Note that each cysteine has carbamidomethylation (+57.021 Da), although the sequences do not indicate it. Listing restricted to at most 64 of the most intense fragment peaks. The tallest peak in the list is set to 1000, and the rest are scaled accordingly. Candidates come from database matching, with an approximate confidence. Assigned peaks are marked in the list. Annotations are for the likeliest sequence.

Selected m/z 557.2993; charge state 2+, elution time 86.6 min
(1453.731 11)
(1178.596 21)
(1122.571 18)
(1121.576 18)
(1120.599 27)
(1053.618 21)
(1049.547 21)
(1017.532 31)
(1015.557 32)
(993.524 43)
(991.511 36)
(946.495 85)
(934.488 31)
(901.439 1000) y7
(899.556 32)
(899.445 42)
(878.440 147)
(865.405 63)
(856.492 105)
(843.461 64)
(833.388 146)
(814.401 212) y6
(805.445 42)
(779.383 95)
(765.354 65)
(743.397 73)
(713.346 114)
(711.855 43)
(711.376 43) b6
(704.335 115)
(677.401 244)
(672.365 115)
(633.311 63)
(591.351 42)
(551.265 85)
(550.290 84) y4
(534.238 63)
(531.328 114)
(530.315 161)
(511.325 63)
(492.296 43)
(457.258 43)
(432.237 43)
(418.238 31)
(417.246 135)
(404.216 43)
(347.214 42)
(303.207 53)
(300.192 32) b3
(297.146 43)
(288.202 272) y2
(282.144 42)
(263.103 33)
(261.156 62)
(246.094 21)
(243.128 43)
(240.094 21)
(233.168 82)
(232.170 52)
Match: VLSTYFDIR
ID confidence: 99%
PTMs: none
Calculated monoisotopic mass: 1112.5866 Da
Share of listed intensity explained: 33%
Measured neutral mass: 1112.584 Da
Order taken from the database: V1-L2, T4-Y5, I8-R9

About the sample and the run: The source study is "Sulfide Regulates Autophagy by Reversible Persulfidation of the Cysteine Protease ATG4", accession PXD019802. The sample comes from Arabidopsis thaliana. Peptides were produced with trypsin as the protease. Instrument used: TripleTOF 5600.